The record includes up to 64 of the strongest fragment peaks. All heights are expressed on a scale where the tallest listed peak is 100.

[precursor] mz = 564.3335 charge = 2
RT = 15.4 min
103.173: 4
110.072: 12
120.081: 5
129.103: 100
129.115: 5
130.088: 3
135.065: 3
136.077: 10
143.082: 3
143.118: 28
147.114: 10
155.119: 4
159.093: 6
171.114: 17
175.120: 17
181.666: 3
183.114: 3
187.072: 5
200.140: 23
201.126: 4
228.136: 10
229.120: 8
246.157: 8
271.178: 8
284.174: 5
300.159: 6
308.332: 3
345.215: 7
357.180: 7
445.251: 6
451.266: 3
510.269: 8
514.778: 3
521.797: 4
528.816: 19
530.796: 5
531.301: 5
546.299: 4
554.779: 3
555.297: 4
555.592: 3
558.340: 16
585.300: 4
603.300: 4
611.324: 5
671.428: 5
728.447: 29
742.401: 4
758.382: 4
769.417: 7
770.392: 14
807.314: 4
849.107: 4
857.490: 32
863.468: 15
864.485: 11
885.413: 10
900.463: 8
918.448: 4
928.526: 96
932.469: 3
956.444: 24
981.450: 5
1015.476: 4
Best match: AKAEGILQAAR
Posterior probability: 99%
Next best: none
Mods: none | Matched intensity: 39% | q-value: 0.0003 | Protein match: Chemotaxis protein (C3Y92_15715, A0A4P6HT41) | Observed mass: 1126.652 Da | Stretches of unproven order: Q8-A9
Peaks accounted for:
y9	928.526
y8	857.490
y7	728.447
b2	200.140
y10^2+	528.816
y1	175.120
y5	558.340
b3	271.178
y2	246.157
int EGI	300.159
y4	445.251
y6	671.428
immonium R	129.115
b2-NH3	183.114

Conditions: Sample conditions: material: cells; genotype: wild type; treatment: electron donor: methanol; dose: 20 mM; medium: sulfate basal medium with cobalt and vitamin B12; time: mid-exponential phase. The peptides result from digestion with trypsin. Instrument: Orbitrap Exploris 480 (fragmentation by HCD).